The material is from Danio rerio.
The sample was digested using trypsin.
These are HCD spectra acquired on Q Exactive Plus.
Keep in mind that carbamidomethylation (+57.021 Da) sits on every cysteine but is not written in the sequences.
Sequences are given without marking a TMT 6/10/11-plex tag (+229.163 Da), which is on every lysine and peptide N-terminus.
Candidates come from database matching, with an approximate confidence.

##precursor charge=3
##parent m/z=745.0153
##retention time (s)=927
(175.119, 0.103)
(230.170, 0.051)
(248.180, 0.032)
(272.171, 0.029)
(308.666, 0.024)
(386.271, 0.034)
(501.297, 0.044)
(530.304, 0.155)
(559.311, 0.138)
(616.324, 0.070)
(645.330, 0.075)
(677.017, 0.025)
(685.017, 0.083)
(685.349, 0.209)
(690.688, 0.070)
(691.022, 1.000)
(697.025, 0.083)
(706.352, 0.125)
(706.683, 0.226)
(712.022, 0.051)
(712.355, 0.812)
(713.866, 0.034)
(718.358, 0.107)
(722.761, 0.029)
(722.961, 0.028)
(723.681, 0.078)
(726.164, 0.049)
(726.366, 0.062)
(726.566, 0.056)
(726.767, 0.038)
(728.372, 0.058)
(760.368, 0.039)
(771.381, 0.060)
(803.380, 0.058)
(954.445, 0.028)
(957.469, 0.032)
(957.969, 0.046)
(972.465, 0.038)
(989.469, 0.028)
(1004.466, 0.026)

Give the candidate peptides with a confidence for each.
RDDAS(ph)M(ox)DKDDNQIR
Posterior probability: 0.99

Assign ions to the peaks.
175.12 y(1)
230.17 intact tag
308.67 b(3)++
386.27 b(1)
501.30 b(2)
530.30 y(4)
559.31 y(7)++
616.32 b(3)
645.33 y(5)
712.36 parent-H3PO4+++
723.68 parent-CH4SO+++
803.38 b(10)-H3PO4++

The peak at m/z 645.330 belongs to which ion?
The peak at m/z 645.330 belongs to y(5), i.e. the last 5 residues (DNQIR), charge 1+.

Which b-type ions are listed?
b1, b2 and b3.

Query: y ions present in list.
y1, y4, y5 and y7.